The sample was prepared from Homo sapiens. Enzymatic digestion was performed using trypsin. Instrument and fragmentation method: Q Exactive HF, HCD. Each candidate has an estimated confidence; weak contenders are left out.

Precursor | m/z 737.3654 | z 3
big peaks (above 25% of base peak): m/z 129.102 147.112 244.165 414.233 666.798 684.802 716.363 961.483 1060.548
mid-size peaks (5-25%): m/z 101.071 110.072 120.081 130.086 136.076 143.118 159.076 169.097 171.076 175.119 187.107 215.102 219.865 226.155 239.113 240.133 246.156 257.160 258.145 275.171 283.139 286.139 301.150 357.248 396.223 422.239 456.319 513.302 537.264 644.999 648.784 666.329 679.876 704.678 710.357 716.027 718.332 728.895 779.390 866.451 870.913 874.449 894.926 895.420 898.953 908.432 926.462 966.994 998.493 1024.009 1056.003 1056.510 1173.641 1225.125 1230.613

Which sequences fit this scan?
VDAENRLQTM(ox)KEELDFQK
Confidence in the match: 99%
Close rivals: none

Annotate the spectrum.
y1-H2O 129.102
y1 147.112
precursor-CH4SO 3+ M+1 716.363
b2 215.102
immonium F 120.081
y17 2+ M+1 1056.510
y1-NH3 130.086
a2 187.107
precursor-CH4SO 3+ 716.027
y3 422.239
immonium Q 101.071
y7 908.432
b8 926.462
y16 2+ 998.493
y6 779.390
a3 258.145
b15 2+ M+1 895.420
y17-CH4SO 2+ 1024.009
y17 2+ 1056.003
y4 537.264
b3 286.139
b15 2+ 894.926
y2 275.171
y2-H2O 257.160
Likely co-fragmented peptide: DGKLVSESSDVLPK, charge 2, m/z 737.39; its peaks: y2 244.165, b3 301.150, y3 357.248, b4 414.233, y4 456.319, b5 513.302, y8 874.449, y9 961.483, y10 1060.548, y11 1173.641, b12 1230.613